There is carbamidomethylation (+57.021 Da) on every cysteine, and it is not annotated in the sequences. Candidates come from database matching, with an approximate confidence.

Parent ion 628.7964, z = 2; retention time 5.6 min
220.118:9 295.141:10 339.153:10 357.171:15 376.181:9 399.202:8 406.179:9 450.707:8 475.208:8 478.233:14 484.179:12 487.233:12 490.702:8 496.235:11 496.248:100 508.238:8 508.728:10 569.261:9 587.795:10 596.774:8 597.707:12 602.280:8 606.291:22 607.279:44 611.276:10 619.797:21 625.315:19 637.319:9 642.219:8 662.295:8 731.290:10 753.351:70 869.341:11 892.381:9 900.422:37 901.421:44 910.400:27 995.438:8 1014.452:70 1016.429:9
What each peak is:
357.171	b_3
399.202	y_3
450.707	y_7^2
478.233	y_4-H2O
496.248	y_4
606.291	y_5-H2O
607.279	y_5-NH3
619.797	parent-H2O^2
753.351	y_6
900.422	y_7
995.438	b_8
1014.452	y_8
Leading candidate: ELNFEQPHDK, 99%
Mods: none
Formula: C55H81N15O19
Calculated mass: 1255.5833 Da
Mass error: -4.0 ppm
Bond coverage: 6 of 9
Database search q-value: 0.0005
Protein: Adenylate kinase 9 (Ak9, G3UYQ4)
Location: 559-568
Protein's organism: Mus musculus
Measured neutral mass: 1255.578 Da
Order taken from the database: E1-L2, E5-Q6, D9-K10

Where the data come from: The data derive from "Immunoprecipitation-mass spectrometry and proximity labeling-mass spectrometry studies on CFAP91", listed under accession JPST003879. Taxonomy: Mus musculus. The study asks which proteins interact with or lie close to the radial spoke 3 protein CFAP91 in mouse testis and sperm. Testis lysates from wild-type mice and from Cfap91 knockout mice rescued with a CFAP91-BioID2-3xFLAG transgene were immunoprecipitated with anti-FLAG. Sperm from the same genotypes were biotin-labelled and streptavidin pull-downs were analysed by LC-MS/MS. Recorded for this sample: method: nanoLC-MS/MS, timsTOF Pro. Protease for the digest: trypsin.